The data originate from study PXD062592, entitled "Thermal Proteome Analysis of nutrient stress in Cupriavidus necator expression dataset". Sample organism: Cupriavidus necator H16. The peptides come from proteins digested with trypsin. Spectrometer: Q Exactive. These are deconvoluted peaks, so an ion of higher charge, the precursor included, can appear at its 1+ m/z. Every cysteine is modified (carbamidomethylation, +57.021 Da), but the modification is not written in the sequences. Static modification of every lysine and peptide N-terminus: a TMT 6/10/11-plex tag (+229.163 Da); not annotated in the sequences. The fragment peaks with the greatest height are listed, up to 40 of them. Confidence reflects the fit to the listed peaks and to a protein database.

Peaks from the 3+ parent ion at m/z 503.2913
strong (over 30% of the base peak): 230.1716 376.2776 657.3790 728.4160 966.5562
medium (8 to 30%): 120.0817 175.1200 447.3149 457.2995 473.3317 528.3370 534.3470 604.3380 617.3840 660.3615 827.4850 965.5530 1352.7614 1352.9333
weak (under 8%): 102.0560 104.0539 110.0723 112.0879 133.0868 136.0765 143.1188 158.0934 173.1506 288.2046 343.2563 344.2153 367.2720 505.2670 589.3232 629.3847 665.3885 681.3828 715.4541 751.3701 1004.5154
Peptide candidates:
- NIAEAVM[Oxidation]SAK (99%)
Modifications: oxidation on M7
Formula: C59[13C]8H116N14[15N]2O20S
Calculated mass: 1506.8482 Da
Precursor error: +2.6 ppm
Protein: Elongation factor G (fusA, Q0K611)
Residues: 691-700
Organism: Cupriavidus necator
Residues the ladder does not order: none
Interpreted peaks: 657.3790 -> b4 | 728.4160 -> b5 | 376.2776 -> y1 | 230.1716 -> cleaved tag | 534.3470 -> y3 | 528.3370 -> b3 | 447.3149 -> y2 | 457.2995 -> b2 | 617.3840 -> y4-64 | 827.4850 -> b6 | 344.2153 -> b1 | 104.0539 -> M immonium | 102.0560 -> E immonium | 681.3828 -> y4 | 629.3847 -> a4